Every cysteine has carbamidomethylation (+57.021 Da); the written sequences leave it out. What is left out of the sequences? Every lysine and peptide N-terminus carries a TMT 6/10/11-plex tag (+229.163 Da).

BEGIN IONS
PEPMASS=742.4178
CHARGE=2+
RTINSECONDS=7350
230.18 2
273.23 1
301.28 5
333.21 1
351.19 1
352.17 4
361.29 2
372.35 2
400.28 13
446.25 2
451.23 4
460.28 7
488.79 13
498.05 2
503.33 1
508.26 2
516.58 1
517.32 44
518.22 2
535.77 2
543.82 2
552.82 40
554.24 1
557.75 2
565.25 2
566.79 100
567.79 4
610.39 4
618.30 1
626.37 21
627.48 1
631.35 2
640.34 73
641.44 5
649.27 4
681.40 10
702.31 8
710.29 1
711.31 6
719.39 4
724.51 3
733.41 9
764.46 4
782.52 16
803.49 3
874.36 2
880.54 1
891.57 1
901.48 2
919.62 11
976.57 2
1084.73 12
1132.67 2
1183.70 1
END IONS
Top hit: AVPLATHGGVFW, 99%
Mods: only the fixed ones
Elemental formula: C69[13C]4H107N16[15N]O16
Theoretical neutral mass: 1482.8186 Da
Mass error: +1.6 ppm
Explained intensity: 74%
Backbone bonds with an ion: 10 of 11
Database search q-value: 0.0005
Organism: Paratrimastix pyriformis
Precursor neutral mass: 1482.821 Da
Specificity: one end was not made by the enzyme
Order taken from the database: P3-L4
Ion assignments:
* 352.17 = y(2)
* 451.23 = y(3)
* 508.26 = y(4)
* 565.25 = y(5)
* 702.31 = y(6)
* 803.49 = y(7)
* 1084.73 = y(10)
* 301.28 = b(1)
* 400.28 = b(2)
* 610.39 = b(4)
* 681.40 = b(5)
* 782.52 = b(6)
* 919.62 = b(7)
* 460.28 = b(7)^2
* 976.57 = b(8)
* 488.79 = b(8)^2
* 517.32 = b(9)^2
* 1132.67 = b(10)
* 566.79 = b(10)^2
* 640.34 = b(11)^2
* 764.46 = b(6)-H2O
* 901.48 = b(7)-H2O
* 372.35 = a(2)
* 733.41 = precursor-H2O^2

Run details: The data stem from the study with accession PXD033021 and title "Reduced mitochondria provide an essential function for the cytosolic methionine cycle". The biological material was derived from Paratrimastix pyriformis. Sample conditions: material: cells; tmt channels: differential centrifugation subcellular fractions (LOPIT). The proteins were cleaved with trypsin. The measurements used Orbitrap Fusion as the mass spectrometer and CID for fragmentation. The fragment scans are low resolution (about ±0.5 m/z).